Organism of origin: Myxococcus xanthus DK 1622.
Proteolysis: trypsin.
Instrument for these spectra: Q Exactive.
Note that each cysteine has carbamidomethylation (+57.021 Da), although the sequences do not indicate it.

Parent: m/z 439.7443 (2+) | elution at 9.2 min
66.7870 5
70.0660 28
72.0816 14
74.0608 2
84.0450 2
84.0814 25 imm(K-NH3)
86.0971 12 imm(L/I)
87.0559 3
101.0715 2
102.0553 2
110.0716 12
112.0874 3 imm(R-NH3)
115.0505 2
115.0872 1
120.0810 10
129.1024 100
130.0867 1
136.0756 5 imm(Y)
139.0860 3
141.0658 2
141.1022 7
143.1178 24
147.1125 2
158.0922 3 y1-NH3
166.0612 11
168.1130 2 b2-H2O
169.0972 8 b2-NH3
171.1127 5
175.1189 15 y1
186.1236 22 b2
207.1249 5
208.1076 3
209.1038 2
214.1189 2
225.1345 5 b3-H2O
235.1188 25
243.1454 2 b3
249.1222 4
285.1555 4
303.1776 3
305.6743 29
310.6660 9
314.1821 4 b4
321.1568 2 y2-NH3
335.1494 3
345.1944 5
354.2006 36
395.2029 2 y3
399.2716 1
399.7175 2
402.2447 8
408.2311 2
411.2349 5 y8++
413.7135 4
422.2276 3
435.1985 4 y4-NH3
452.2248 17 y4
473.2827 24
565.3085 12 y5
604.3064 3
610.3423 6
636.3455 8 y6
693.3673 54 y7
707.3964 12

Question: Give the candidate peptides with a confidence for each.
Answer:
1) GKGAIGGYR (very strong)
Further peaks fit a co-eluting peptide: AVPHAVGAR (2+, m/z 439.25): 171.11 (b2); 303.18 (y3); 402.24 (y4); 473.28 (y5); 610.34 (y6); 707.40 (y7)